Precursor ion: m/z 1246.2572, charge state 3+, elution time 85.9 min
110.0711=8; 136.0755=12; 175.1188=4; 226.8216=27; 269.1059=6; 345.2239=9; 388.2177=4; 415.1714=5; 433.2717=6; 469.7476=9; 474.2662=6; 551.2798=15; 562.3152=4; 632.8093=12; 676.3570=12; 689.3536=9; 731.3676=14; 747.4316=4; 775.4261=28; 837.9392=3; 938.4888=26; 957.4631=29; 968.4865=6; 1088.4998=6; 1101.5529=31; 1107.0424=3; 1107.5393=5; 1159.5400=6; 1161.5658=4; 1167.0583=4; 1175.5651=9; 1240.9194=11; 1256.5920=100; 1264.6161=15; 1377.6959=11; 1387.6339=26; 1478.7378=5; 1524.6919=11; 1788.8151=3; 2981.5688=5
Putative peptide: [+304.2071]-QENVYYYITTLNENYHMPAMPEGAEEGIR
Probability: 99%
Chemical formula: C159[13C]7H247N39[15N]2O53S2 | Monoisotopic mass: 3735.7510 Da | Mass error: -0.3 ppm | Explained intensity: 77% | Bond coverage: 19 of 28 | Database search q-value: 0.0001 | Measured neutral mass: 3735.750 Da
Ions assigned: 110.0711 [imm. H], 136.0755 [imm. Y], 175.1188 [y1], 269.1059 [internal-HM], 345.2239 [y3], 415.1714 [internal-NYH], 433.2717 [b1], 474.2662 [y4], 562.3152 [b2], 676.3570 [b3], 731.3676 [y7], 747.4316 [a4], 775.4261 [b4], 938.4888 [b5], 957.4631 [y9], 1088.4998 [y10], 1101.5529 [b6], 1159.5400 [y11], 1167.0583 [b16-17^2], 1175.5651 [b16^2], 1256.5920 [y12], 1264.6161 [b7], 1377.6959 [b8], 1387.6339 [y13], 1478.7378 [b9], 1524.6919 [y14]

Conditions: Protease used: trypsin. The measurements were made on Orbitrap Fusion Lumos.